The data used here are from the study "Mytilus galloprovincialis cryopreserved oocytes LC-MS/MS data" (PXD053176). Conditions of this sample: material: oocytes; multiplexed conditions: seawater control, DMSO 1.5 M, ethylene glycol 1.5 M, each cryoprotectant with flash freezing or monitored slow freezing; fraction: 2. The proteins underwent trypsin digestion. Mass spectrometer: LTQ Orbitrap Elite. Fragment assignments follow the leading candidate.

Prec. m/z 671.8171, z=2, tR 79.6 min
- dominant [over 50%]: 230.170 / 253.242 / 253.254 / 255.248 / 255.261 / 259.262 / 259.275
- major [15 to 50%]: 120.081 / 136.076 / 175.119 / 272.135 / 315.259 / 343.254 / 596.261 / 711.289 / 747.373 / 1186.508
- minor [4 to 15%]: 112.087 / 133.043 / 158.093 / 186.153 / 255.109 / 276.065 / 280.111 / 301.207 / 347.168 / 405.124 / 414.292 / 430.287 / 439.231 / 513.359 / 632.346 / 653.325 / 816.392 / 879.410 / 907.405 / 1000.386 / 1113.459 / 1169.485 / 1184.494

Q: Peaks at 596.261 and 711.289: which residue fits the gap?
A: The spacing comes out at 115.028. That corresponds to aspartate (D), residue mass 115.027.

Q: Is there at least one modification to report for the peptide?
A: Yes, report a TMT 6/10/11-plex tag on the N-terminus and carbamidomethylation on C6.

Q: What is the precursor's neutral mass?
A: Neutral mass: 1341.620 Da; formula: (m/z − 1.00728) × 2.

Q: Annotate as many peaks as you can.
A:
m/z 175.119: y1
m/z 596.261: y4
m/z 711.289: y5
m/z 1000.386: y8
m/z 343.254: b1
m/z 430.287: b2
m/z 632.346: b4
m/z 747.373: b5
m/z 907.405: b6
m/z 158.093: y1-17
m/z 272.135: y2-17
m/z 315.259: a1
m/z 879.410: a6
m/z 405.124: internal SSDD
m/z 112.087: immonium R-17
m/z 120.081: immonium F
m/z 133.043: immonium C(cam)
m/z 230.170: intact tag

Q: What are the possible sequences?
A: [TMT6plex]-ISSDDC[Carbamidomethyl]FNR 99%

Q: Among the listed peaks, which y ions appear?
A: y1, y4, y5 and y8.

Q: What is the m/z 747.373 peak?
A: mz=747.373; ion=b5; description=the first 5 residues (ISSDD), charge 1+

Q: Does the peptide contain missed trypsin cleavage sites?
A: Count: 0.